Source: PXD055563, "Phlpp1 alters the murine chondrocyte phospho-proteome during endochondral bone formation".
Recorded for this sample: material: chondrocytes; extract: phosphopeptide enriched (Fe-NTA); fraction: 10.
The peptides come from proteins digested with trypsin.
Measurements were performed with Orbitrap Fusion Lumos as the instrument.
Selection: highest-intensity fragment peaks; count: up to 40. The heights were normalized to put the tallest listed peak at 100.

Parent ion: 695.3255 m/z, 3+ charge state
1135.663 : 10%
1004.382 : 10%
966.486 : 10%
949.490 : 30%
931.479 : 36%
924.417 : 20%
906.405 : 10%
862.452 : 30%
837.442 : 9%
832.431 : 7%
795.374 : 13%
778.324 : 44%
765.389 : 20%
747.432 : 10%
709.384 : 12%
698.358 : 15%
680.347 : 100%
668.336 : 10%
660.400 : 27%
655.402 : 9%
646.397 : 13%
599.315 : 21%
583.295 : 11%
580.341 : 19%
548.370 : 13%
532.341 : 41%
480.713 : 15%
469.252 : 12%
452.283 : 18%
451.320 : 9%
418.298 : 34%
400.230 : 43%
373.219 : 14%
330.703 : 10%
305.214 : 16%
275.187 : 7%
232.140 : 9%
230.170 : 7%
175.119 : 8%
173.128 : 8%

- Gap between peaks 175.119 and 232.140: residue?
  Delta = 57.021; match: glycine (G) (residue mass 57.021).

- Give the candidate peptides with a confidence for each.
  1) [+304.2071]-LNQSDSIEDPNS[+79.9663]PAGR	secure

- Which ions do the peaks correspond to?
  y1 175.119; y2 232.140; cleaved tag 305.214; y4 400.230; b1 418.298; y5-H3PO4 469.252; b2 532.341; y6-H3PO4 583.295; b3 660.400; y7-H3PO4 680.347; b4 747.432; y7 778.324; y8-H3PO4 795.374; b5 862.452; y9-H3PO4 924.417; b6-H2O 931.479; b6 949.490; y9-H2O 1004.382